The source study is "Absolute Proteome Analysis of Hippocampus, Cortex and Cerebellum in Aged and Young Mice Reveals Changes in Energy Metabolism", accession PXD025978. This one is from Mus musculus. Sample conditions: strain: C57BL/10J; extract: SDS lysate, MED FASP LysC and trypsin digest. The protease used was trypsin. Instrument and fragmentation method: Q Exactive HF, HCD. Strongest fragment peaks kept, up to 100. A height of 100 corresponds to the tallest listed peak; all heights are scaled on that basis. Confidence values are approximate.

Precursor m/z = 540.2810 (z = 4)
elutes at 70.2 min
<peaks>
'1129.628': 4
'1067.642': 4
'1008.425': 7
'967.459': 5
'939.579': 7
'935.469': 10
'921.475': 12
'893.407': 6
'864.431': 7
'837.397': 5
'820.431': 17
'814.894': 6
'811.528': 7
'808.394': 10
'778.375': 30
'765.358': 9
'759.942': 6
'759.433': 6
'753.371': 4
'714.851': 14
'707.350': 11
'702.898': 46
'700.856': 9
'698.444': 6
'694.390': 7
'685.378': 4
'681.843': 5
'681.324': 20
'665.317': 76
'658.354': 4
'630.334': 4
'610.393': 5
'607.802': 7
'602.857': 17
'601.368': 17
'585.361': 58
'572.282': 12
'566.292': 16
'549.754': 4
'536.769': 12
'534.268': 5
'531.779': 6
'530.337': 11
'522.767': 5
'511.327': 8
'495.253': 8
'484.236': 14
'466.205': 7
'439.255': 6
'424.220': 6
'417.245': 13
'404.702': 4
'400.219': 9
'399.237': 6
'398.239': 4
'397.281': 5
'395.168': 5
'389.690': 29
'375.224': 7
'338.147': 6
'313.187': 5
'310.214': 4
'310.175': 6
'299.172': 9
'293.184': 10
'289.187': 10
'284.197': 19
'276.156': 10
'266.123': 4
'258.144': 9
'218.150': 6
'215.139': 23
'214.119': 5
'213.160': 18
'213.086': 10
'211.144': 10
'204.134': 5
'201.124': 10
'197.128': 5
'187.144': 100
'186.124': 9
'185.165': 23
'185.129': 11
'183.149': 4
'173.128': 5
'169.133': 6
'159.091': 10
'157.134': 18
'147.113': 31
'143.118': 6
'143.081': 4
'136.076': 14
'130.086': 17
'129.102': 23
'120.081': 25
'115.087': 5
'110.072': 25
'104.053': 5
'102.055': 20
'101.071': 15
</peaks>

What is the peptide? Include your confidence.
{"YERELMLHAADVEALQAAK": "confident"}

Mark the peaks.
mz,ion
101.071,imm(Q)
102.055,imm(E)
104.053,imm(M)
110.072,imm(H)
129.102,y1-18
130.086,y1-17
136.076,imm(Y)
147.113,y1
201.124,y2-17
218.150,y2
289.187,y3
313.187,int(ALQ)
395.168,int(HAAD)
399.237,y4-18
400.219,y4-17
417.245,y4
530.337,y5
536.769,b8^2
572.282,b9^2
601.368,y6
607.802,b10^2
665.317,b11^2
714.851,b12^2
814.894,b14^2
935.469,b7
Likely also present: VIAINVDDPDAANYK [z=3] - b2 213.160, b3 284.197, y2 310.175, b4 397.281, y3 424.220, y4 495.253, b5 511.327, y5 566.292, b6 610.393, y6 681.324, y7 778.375, y9 1008.425